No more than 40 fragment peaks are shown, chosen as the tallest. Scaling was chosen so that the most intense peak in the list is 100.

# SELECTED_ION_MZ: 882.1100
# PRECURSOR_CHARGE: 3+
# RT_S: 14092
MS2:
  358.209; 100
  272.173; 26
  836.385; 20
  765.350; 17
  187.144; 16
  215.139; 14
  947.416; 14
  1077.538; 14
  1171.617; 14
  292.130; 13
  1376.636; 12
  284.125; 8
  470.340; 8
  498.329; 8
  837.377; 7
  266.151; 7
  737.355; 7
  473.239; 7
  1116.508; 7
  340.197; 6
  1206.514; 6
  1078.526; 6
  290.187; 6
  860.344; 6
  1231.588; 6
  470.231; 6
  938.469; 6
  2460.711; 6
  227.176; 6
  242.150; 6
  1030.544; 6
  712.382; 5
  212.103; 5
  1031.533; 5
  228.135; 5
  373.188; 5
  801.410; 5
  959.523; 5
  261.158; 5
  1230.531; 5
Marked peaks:
* 261.158 = y(3)
* 358.209 = y(4)
* 473.239 = y(5)
* 765.350 = y(7)
* 836.385 = y(8)
* 1077.538 = y(10)
* 1376.636 = y(13)
* 737.355 = y(14)++
* 215.139 = b(2)
* 498.329 = b(5)
* 1171.617 = b(11)
* 947.416 = y(9)-NH3
* 187.144 = a(2)
* 470.340 = a(5)
* 212.103 = internal PGG
* 227.176 = internal LL
* 242.150 = internal LQ
* 266.151 = internal PPA
* 284.125 = internal Q[+0.9840]GP
Possible peptides: {"TLLGIIDC[+57.0215]VQ[+0.9840]GPPAMLQAYEDPGGK": 0.50, "TLLGIIDC[+57.0215]VQGPPAMLQAYEDPGGK with an M+1 precursor": 0.35}
The extra dalton could be deamidation or an isotope peak.
Species: Homo sapiens | Neutral mass: 2643.308 Da

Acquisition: Sample: Homo sapiens. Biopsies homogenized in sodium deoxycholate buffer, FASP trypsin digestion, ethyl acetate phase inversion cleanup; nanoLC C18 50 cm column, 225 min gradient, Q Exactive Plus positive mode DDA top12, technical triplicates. Conditions of this sample: material: colon mucosa biopsy (sigmoid); clinical group: ulcerative colitis (non-inflamed tissue); method: nanoLC C18, Q Exactive Plus, positive DDA, label-free. Proteolysis: trypsin. Which fragmentation method? HCD.